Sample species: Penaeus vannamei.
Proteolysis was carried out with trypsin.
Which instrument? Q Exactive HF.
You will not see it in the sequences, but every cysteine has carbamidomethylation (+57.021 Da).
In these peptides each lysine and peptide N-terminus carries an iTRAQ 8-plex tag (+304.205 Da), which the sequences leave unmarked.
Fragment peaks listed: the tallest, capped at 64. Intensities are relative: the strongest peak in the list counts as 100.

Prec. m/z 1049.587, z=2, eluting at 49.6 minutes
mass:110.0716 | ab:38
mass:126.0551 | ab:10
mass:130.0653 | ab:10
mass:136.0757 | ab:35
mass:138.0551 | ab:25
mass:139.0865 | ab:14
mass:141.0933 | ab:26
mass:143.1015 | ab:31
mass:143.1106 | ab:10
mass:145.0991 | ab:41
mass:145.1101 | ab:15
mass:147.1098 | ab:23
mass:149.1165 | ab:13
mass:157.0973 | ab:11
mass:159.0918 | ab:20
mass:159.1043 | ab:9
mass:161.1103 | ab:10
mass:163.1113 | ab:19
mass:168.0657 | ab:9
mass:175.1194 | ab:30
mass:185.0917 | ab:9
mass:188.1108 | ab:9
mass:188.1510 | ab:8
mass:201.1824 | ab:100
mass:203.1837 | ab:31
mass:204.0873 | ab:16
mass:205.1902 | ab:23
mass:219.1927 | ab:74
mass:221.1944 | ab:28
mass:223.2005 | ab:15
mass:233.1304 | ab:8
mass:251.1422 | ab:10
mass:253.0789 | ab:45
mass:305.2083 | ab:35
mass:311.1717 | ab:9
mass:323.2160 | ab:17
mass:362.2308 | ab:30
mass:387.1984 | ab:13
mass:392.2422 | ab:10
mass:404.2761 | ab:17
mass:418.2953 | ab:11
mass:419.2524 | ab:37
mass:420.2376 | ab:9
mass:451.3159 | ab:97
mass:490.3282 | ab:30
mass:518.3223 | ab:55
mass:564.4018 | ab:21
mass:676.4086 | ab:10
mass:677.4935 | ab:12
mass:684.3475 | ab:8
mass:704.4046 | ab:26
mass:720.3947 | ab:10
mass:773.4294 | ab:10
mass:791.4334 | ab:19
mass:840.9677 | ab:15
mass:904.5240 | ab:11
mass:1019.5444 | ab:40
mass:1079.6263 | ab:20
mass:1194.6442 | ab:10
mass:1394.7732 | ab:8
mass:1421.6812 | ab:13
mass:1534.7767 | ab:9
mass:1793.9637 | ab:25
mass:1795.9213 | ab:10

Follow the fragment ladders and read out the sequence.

The neutral mass calculated from the precursor m/z 1049.587 and charge 2+ is 2097.159 Da.

y series, read from the C-terminus, starting from water plus a proton (19.018):
y1 451.3159: +432.2981 = K(+304.21)
y2 564.4018: +113.0859 = L/I
y3 677.4935: +113.0917 = L/I
y(n) 1079.6263: +402.1328 = an unresolved gap
y(n) 1194.6442: +115.0179 = D
y(n) 1394.7732: +200.1290 = tentatively L/I + S, or T + V, order unknown
Taking the last y ion from MH+ leaves 703.39 = an unresolved gap

With a proton (1.007) as the starting point, the b ladder from the N-terminus reads:
b1 362.2308: +361.2235 = G with the terminal +304.21
b2 419.2524: +57.0216 = G
b3 518.3223: +99.0699 = V
b4 704.4046: +186.0823 = W
b5 791.4334: +87.0288 = S
b6 904.5240: +113.0906 = L/I
b7 1019.5444: +115.0204 = D
b(n) 1421.6812: +402.1368 = an unresolved gap
b(n) 1534.7767: +113.0955 = L/I
Last b ion to whole peptide (MH+, less water): 545.38 = tentatively K(+304.21) + L/I, order unknown

Result: GGVWSLD(402.1368 Da)LLK, incomplete where a mass is shown. L = Leu or Ile.

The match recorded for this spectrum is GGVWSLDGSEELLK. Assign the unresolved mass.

The gap of 402.1368 is GSEE, calculated 402.139.
Its calculated mass is 2097.157 Da, and the precursor gives 2097.159.

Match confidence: 0.99
Annotated peaks: 451.3159: y1; 518.3223: b3; 1019.5444: b7; 419.2524: b2; 362.2308: b1; 490.3282: a3; 704.4046: b4; 564.4018: y2; 1079.6263: y7; 159.0918: immonium W; 791.4334: b5; 1421.6812: b11; 677.4935: y3; 904.5240: b6; 773.4294: b5-18; 1194.6442: y8; 676.4086: a4; 1534.7767: b12; 1394.7732: y10